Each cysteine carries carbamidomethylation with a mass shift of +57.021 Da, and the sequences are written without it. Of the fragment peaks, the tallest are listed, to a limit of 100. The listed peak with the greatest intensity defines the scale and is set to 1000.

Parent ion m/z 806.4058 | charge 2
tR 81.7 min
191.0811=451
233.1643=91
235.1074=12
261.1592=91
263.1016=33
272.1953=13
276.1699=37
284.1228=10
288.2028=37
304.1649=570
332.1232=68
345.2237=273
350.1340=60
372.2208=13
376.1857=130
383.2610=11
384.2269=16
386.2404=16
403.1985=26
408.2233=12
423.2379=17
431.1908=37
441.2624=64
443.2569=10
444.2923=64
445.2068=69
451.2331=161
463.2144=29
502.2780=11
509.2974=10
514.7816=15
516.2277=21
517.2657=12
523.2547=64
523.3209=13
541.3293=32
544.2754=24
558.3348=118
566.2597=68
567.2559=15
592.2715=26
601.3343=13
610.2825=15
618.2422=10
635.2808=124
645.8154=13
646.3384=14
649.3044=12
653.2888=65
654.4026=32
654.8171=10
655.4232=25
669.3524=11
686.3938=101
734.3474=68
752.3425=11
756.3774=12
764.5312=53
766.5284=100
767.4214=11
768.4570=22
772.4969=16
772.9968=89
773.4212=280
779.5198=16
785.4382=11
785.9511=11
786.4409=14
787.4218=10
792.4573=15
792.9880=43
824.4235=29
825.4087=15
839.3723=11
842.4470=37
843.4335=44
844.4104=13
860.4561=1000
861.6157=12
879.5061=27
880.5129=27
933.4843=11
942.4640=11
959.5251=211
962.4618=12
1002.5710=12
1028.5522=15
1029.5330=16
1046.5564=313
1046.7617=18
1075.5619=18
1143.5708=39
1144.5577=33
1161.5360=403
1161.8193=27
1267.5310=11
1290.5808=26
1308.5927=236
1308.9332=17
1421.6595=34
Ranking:
  (+43.01)-FLFDSVSSQNVGLR [99%]
Precursor mass error: -5.1 ppm; Cleavages seen: 12 of 13
Peak labels:
m/z 191.0811: b_1
m/z 233.1643: internal-LF-CO
m/z 235.1074: internal-FD-CO
m/z 261.1592: internal-LF
m/z 263.1016: internal-FD
m/z 276.1699: a_2
m/z 288.2028: y_2
m/z 304.1649: b_2
m/z 332.1232: internal-FDS-H2O
m/z 345.2237: y_3
m/z 350.1340: internal-FDS
m/z 376.1857: internal-LFD
m/z 423.2379: a_3
m/z 444.2923: y_4
m/z 451.2331: b_3
m/z 463.2144: internal-LFDS
m/z 514.7816: y_10-H2O 2+
m/z 558.3348: y_5
m/z 566.2597: b_4
m/z 635.2808: b_5-H2O
m/z 653.2888: b_5
m/z 686.3938: y_6
m/z 734.3474: b_6-H2O
m/z 773.4212: y_7
m/z 842.4470: y_8-H2O
m/z 843.4335: y_8-NH3
m/z 860.4561: y_8
m/z 959.5251: y_9
m/z 1028.5522: y_10-H2O
m/z 1029.5330: y_10-NH3
m/z 1046.5564: y_10
m/z 1143.5708: y_11-H2O
m/z 1144.5577: y_11-NH3

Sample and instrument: Source organism: Homo sapiens. Experimental condition: strain: BT-474; material: cultured breast cancer cells; extract: full proteome, hydrophilic strong anion exchange fractionation; fraction: 6. The digestion used trypsin. Fragmentation was carried out by HCD.